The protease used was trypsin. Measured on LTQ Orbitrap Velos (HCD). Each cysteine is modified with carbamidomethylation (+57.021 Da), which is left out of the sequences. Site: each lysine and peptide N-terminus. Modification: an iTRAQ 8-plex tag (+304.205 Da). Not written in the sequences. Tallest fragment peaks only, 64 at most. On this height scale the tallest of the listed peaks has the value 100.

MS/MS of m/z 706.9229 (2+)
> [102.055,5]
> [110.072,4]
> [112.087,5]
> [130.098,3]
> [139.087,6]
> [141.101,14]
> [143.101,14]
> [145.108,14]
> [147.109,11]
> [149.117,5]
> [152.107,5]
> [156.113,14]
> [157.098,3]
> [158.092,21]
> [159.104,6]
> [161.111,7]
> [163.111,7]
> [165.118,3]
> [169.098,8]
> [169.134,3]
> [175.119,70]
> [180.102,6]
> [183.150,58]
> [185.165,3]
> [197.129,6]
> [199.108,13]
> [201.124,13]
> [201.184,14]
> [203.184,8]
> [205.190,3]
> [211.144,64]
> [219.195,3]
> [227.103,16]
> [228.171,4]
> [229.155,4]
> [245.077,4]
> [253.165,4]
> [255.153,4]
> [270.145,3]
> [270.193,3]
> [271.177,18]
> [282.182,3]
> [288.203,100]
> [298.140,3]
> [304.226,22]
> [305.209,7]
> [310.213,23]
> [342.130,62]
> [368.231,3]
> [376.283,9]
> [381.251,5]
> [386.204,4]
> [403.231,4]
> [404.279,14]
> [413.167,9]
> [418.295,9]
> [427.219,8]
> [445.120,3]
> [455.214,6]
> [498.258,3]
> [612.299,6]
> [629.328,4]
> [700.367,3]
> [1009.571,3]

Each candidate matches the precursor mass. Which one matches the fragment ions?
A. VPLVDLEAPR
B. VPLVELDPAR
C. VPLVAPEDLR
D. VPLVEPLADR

The answer is VPLVAPEDLR, option C. Per candidate, the matched b and y ions number 4 for A, 4 for B, 7 for C and 4 for D.

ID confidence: 0.99
Peak annotations: [(102.055, "imm(E)"), (112.087, "imm(R-17)"), (158.092, "y1-17"), (175.119, "y1"), (270.193, "y2-18"), (271.177, "y2-17"), (288.203, "y2"), (298.140, "internal-APE"), (305.209, "tag ion"), (310.213, "internal-PLV"), (342.130, "internal-PED"), (376.283, "a1"), (381.251, "internal-PLVA"), (386.204, "y3-17"), (403.231, "y3"), (404.279, "b1"), (413.167, "internal-APED"), (455.214, "internal-PEDL"), (612.299, "y5-17"), (629.328, "y5"), (700.367, "y6"), (1009.571, "y9")]